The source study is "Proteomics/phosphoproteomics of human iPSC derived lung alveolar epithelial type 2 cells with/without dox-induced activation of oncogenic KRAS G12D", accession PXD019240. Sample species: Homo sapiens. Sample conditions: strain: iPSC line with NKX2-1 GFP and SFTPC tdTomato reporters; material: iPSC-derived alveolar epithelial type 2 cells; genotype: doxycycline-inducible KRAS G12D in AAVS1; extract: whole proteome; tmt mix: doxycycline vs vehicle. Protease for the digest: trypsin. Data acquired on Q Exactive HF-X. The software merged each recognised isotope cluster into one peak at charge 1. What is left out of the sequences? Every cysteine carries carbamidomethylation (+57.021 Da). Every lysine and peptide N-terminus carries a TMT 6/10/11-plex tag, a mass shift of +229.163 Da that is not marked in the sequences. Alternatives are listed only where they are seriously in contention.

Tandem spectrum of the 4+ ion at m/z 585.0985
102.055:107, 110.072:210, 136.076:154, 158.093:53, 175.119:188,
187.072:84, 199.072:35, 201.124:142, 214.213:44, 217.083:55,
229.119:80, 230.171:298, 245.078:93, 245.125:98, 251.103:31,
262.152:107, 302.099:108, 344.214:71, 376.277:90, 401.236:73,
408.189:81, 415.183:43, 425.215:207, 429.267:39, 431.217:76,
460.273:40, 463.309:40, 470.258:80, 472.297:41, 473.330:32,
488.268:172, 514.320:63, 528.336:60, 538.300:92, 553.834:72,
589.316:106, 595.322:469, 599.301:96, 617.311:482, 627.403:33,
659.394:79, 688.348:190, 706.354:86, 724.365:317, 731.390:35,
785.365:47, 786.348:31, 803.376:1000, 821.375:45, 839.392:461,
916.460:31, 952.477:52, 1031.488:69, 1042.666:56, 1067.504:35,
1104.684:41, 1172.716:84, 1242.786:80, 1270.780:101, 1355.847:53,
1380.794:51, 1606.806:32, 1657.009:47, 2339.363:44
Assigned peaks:
mz,ion
376.277,y1
659.394,y4
1270.780,b8
1242.786,a8
102.055,E immonium
110.072,H immonium
230.171,tag ion
Possible identities:
  LAEKSPSVHISAPGEK (tentative)
Observed mass: 2336.365 Da